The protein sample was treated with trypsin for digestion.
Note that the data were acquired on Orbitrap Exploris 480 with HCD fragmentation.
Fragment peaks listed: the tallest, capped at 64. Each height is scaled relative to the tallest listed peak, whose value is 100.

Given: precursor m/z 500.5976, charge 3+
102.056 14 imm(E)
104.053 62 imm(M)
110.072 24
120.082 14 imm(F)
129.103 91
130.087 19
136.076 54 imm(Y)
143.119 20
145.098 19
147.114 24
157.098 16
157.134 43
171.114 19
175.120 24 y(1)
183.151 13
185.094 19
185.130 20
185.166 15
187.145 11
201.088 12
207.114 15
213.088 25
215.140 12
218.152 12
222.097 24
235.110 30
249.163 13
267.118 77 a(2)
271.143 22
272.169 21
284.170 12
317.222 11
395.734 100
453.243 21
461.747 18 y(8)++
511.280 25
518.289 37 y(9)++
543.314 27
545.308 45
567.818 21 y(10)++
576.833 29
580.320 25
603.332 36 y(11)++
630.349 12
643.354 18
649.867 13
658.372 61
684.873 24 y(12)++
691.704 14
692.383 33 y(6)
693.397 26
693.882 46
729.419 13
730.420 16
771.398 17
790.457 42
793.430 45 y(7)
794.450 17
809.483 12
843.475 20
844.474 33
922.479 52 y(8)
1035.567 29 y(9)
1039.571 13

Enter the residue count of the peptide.
13 residues in total.

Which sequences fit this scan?
MYAVIETGGKQFR
Probability: 99%

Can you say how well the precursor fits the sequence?
That is an error of +7.1 ppm, since the calculated m/z is 500.5940.

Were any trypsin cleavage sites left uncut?
Yes, 1; the enzyme did not cut after K10.